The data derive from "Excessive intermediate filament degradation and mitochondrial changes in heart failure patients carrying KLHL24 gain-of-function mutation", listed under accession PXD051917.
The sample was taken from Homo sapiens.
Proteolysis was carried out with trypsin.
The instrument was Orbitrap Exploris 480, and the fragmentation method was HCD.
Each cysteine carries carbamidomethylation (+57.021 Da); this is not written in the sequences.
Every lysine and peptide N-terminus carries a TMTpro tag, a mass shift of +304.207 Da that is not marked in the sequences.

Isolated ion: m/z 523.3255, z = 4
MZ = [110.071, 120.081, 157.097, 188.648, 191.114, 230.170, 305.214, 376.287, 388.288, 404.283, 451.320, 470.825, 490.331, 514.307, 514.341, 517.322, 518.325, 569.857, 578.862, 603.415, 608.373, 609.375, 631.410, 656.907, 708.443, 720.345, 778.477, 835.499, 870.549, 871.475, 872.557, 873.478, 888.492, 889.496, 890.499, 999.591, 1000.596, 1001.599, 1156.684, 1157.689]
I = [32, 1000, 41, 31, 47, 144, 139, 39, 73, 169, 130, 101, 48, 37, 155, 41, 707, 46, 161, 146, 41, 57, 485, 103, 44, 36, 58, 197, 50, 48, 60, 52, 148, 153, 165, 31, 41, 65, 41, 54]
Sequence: VNIFGVESGKK
Confidence: 99%
Elemental formula: C77[13C]21H163N17[15N]6O25
Monoisotopic mass: 2089.2717 Da
Mass error: +0.6 ppm
Share of listed intensity explained: 71%
Bond coverage: 9 of 10
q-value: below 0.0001
Protein's organism: Homo sapiens
Neutral mass: 2089.273 Da
Order not shown by the fragments: G9-K10
Fragment matches: 451.320 y1; 470.825 y3++; 514.341 y4++; 578.862 y5++; 656.907 y7++; 404.283 b1; 518.325 b2; 631.410 b3; 778.477 b4; 835.499 b5; 569.857 y5-H2O++; 376.287 a1; 490.331 a2; 603.415 a3; 157.097 int GV; 120.081 F immonium; 305.214 cleaved tag